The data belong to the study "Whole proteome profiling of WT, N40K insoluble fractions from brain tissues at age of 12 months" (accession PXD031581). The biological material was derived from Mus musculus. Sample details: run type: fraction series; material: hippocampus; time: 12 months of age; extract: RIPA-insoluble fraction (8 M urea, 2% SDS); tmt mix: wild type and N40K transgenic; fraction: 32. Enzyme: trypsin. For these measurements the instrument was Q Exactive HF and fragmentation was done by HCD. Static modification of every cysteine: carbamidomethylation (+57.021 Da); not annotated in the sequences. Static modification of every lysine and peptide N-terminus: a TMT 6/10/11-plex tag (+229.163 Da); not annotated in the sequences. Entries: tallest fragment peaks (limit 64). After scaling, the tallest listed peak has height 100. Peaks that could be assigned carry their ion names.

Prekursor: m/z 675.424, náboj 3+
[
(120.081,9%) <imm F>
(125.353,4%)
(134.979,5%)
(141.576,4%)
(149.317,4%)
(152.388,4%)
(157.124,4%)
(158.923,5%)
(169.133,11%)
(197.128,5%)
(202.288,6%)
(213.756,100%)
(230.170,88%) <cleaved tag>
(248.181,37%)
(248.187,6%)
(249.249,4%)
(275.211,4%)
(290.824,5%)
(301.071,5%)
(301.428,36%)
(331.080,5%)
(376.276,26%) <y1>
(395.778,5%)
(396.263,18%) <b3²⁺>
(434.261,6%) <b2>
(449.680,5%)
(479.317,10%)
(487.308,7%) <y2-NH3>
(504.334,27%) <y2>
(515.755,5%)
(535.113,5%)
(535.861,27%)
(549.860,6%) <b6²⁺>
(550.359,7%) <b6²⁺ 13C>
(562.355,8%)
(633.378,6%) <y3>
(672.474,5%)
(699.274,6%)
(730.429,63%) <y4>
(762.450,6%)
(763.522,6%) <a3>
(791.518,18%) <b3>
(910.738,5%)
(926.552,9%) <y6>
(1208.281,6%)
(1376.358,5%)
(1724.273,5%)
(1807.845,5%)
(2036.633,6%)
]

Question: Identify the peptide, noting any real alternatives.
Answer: GFKPPIPVPEQK
Certainty: 0.99

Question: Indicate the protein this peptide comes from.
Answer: Glucose 1,6-bisphosphate synthase (Pgm2l1, Q8CAA7), residues 281 to 292.

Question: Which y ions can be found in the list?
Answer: y1, y2, y3, y4 and y6.

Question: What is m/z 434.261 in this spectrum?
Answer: m/z 434.261 is assigned as b2, that is, the first 2 residues (GF), charge 1+.